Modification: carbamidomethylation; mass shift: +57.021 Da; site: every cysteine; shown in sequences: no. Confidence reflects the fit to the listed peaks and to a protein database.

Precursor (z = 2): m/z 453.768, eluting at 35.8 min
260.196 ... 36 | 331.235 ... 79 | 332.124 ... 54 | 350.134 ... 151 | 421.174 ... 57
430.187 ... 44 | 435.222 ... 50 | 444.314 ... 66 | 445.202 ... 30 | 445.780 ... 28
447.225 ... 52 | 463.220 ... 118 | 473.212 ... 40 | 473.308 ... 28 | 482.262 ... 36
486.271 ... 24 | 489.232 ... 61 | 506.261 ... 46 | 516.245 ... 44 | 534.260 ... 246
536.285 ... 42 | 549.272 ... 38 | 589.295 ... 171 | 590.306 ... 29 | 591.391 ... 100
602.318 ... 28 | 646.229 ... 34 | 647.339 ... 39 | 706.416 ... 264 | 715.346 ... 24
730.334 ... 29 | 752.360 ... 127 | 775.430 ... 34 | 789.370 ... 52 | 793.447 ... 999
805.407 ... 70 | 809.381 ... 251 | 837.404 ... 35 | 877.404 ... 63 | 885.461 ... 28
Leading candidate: ISDFIAIK
Probability correct: 0.99
PTMs: none; Formula: C43H71N9O12; Calculated monoisotopic mass: 905.5222 Da; Explained intensity: 55%; From protein: NADH-quinone oxidoreductase subunit N (nuoN, A5FKK7); Taxon: Flavobacterium johnsoniae; Residues the ladder does not order: I7-K8
Fragment annotation:
mz,ion
793.45,y(7)
706.42,y(6)
350.13,int. SDF
463.22,b(4)
591.39,y(5)
331.24,y(3)
444.31,y(4)
332.12,int. SDF-18
447.23,int. DFIA
435.22,a(4)
647.34,b(6)
260.20,y(2)
775.43,y(7)-18
445.20,b(4)-18

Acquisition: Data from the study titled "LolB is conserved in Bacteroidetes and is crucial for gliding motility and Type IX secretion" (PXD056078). Species sampled: Flavobacterium johnsoniae. Cleavage enzyme: trypsin. Run on timsTOF Pro.